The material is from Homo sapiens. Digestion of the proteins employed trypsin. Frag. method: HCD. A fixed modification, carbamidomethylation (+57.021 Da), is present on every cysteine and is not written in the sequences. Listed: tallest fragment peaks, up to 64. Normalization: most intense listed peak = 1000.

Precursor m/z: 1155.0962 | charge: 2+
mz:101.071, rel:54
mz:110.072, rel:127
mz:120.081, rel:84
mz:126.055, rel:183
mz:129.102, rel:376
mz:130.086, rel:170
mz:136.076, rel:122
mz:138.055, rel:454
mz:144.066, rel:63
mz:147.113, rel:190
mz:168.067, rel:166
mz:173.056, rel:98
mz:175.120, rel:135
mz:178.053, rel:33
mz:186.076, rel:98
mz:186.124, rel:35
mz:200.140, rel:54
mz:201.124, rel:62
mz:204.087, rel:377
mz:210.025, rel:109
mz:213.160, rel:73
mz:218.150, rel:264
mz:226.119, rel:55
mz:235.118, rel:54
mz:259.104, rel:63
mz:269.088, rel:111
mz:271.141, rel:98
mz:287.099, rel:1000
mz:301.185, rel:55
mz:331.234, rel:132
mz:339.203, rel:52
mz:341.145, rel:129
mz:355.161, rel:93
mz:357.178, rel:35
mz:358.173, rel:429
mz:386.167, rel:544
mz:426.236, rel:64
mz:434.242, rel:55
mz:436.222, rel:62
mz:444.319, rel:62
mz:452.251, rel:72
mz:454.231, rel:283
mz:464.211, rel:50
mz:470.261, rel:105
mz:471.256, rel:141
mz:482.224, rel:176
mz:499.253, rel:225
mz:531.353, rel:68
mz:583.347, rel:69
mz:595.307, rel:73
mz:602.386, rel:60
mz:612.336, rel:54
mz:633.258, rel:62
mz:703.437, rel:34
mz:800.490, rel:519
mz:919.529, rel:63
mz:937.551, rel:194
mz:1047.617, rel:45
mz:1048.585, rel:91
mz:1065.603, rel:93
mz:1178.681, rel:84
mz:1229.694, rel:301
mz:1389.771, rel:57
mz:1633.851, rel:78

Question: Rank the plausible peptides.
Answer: DGNVLLDEM[Oxidation]QIQHPTASLIAK
Conf.: 0.99

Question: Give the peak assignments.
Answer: 147.113 = y1, 218.150 = y2, 331.234 = y3, 444.319 = y4, 531.353 = y5, 602.386 = y6, 703.437 = y7, 800.490 = y8, 937.551 = y9, 1065.603 = y10, 1178.681 = y11, 173.056 = b2, 287.099 = b3, 386.167 = b4, 499.253 = b5, 612.336 = b6, 129.102 = y1-H2O, 130.086 = y1-NH3, 200.140 = y2-H2O, 201.124 = y2-NH3, 919.529 = y9-H2O, 1048.585 = y10-NH3, 1633.851 = y15-CH4SO, 269.088 = b3-H2O, 482.224 = b5-NH3, 595.307 = b6-NH3, 259.104 = a3, 358.173 = a4, 471.256 = a5, 213.160 = VL internal, 235.118 = HP internal, 271.141 = GNV internal, 357.178 = PTAS internal, 470.261 = PTASL internal, 583.347 = PTASLI internal, 101.071 = imm(Q), 110.072 = imm(H)

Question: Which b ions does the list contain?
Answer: b2, b3, b4, b5 and b6.

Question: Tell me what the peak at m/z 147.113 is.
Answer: For m/z 147.113, the assignment is y1: the last residue (K), charge 1+.